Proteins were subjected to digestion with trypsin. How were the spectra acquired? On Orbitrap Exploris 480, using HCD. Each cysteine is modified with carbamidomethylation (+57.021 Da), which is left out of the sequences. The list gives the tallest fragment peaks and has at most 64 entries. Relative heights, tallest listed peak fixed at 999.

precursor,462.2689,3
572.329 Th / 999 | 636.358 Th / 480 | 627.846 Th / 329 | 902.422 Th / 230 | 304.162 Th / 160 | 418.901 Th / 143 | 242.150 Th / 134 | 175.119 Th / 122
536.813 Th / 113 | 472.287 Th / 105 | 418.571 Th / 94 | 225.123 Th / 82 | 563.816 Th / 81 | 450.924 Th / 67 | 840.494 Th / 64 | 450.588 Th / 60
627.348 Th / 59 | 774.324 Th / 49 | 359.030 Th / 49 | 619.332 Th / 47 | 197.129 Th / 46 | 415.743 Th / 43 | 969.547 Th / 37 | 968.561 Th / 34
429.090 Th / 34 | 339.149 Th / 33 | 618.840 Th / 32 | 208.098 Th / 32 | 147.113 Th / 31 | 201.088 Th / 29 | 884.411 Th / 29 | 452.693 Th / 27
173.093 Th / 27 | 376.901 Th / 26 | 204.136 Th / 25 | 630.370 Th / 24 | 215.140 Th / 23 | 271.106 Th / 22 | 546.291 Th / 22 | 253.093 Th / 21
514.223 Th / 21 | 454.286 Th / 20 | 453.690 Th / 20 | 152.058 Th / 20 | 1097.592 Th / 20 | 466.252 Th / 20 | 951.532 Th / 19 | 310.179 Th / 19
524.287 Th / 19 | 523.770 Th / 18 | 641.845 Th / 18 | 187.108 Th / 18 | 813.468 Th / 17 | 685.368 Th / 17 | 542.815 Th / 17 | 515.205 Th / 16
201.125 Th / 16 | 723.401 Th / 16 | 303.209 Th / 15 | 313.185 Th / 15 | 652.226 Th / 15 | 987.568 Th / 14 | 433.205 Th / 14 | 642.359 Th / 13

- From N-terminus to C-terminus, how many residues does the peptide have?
  Residues: 11.

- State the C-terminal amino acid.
  That is arginine (R).

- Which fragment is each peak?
  173.093 internal-AE-CO
175.119 y1
201.088 internal-AE
208.098 y3-H2O++
225.123 b2-NH3
242.150 b2
304.162 y2
313.185 b3
415.743 y6++
433.205 y3
472.287 y7++
536.813 y8++
546.291 y4
563.816 y9-NH3++
572.329 y9++
627.348 y10-H2O++
627.846 y10-NH3++
636.358 y10++
685.368 y5-NH3

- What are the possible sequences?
  1. LQAEIKRIEER [firm]

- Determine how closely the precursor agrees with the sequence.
  Error in ppm: +1.1 (calculated m/z 462.2684).

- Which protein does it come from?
  Desmoplakin (DSP, P15924), residues 1902 to 1912.